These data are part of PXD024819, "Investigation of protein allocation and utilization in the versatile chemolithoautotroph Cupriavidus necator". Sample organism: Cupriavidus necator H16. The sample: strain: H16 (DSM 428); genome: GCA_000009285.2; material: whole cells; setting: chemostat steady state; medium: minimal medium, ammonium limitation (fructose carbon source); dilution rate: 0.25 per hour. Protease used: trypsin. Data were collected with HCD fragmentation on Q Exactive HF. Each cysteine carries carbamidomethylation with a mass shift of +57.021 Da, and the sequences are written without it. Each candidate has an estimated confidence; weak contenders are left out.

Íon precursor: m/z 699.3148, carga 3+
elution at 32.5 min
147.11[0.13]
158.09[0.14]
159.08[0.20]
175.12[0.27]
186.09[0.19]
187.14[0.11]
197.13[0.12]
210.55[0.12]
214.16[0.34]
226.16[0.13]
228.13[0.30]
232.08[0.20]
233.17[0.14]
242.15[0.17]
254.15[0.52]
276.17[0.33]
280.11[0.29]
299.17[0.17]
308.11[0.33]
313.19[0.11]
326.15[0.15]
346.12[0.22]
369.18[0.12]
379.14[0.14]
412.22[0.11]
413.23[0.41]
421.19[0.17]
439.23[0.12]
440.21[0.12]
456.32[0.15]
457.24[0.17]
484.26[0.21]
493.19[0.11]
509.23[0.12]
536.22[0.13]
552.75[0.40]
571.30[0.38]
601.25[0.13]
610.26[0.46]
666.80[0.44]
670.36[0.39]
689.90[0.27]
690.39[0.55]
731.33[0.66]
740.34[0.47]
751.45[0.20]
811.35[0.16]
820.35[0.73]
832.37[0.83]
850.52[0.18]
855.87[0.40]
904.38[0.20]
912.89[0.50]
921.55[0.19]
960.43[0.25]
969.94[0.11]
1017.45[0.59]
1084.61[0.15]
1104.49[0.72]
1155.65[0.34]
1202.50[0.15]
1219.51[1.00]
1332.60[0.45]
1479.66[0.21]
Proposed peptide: GTINACFLN[Deamidated]SGQTCSAHTR, 99%
PTMs: deamidation on N9; Precursor mass error: +0.7 ppm; Explained intensity: 76%; Protein match: Aldehyde dehydrogenase family protein (H16_A1919, Q0KAF1); Protein's organism: Cupriavidus necator; Observed mass: 2094.923 Da; Order not shown by the fragments: G1-T2
Peak annotations:
y1-NH3+ 158.09
b2+ 159.08
y1+ 175.12
NA internal 186.09
IN internal 228.13
AC internal 232.08
b3-H2O+ 254.15
y2+ 276.17
CF-CO internal 280.11
INA internal 299.17
CF internal 308.11
NAC internal 346.12
b4-NH3+ 369.18
ACF internal 379.14
y3+ 413.23
CFL internal 421.19
b5-H2O+ 439.23
b5-NH3+ 440.21
b5+ 457.24
y4+ 484.26
NACF internal 493.19
y9++ 509.23
CFLN[Deamidated] internal 536.22
y10++ 552.75
y5+ 571.30
y11-H2O++ 601.25
y11++ 610.26
y12++ 666.80
y6+ 731.33
y13++ 740.34
y14-H2O++ 811.35
y14++ 820.35
y7+ 832.37
y15++ 855.87
y16-NH3++ 904.38
y16++ 912.89
y8+ 960.43
y9+ 1017.45
y10+ 1104.49
y11+ 1219.51
y12+ 1332.60
y13+ 1479.66